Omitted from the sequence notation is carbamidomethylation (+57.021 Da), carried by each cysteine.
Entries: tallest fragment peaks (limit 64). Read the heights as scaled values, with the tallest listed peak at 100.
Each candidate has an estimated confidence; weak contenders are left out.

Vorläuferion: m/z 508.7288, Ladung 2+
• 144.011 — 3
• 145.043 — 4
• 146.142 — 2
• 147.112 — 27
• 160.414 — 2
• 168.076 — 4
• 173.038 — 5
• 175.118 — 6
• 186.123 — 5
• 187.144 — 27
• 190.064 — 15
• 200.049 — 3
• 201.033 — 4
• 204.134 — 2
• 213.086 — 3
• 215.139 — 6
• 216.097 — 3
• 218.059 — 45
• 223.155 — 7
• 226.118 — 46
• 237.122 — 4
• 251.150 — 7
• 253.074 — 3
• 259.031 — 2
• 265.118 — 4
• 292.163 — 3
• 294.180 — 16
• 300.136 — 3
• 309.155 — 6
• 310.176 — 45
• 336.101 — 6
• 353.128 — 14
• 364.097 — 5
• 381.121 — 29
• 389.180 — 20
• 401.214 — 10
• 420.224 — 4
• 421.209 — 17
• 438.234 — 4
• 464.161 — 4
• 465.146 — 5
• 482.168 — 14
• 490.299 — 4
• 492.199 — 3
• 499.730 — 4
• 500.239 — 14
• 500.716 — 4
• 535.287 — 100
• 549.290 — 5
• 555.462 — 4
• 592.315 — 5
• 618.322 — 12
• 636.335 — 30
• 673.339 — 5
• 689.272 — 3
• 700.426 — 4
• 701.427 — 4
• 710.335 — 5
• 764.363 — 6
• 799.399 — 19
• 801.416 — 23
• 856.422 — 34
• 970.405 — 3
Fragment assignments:
147.112: y1
190.064: a2
200.049: b2-H2O
218.059: b2
226.118: int(PQ)
237.122: int(YT-CO)
265.118: int(YT)
292.163: y2-H2O
310.176: y2
353.128: a3
381.121: b3
389.180: int(PQY)
420.224: y3-H2O
421.209: y3-NH3
438.234: y3
464.161: b4-H2O
482.168: b4
535.287: y4
618.322: y5-H2O
636.335: y5
689.272: b6-H2O
799.399: y6
856.422: y7
Leading candidate: CGYTPQYK
P(correct): 99%
Mods: only the fixed ones
Formula: C45H65N11O14S
Monoisotopic mass: 1015.4433 Da
Mass error: -0.3 ppm
Explained intensity: 68%
Bond coverage: 7 of 7
Source protein: Glutathione peroxidase (B9G79_15750, A0A1Z3NBU9)
Taxon: Bdellovibrio bacteriovorus
Measured neutral mass: 1015.443 Da
Stretches of unproven order: none

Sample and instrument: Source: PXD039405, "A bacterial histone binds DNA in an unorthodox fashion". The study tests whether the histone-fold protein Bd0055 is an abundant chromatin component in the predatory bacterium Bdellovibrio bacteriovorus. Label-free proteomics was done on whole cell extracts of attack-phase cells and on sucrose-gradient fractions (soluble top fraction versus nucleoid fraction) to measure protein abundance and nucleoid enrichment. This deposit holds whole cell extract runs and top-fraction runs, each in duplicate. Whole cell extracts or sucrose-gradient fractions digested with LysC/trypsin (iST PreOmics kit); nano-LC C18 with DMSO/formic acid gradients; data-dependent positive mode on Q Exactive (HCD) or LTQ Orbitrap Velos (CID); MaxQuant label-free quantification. Sample details: organism: Bdellovibrio bacteriovorus; material: cells; extract: whole cell extract; method: Q Exactive, HCD, 120 min gradient. The digest was prepared with trypsin. Fragmentation was done with HCD.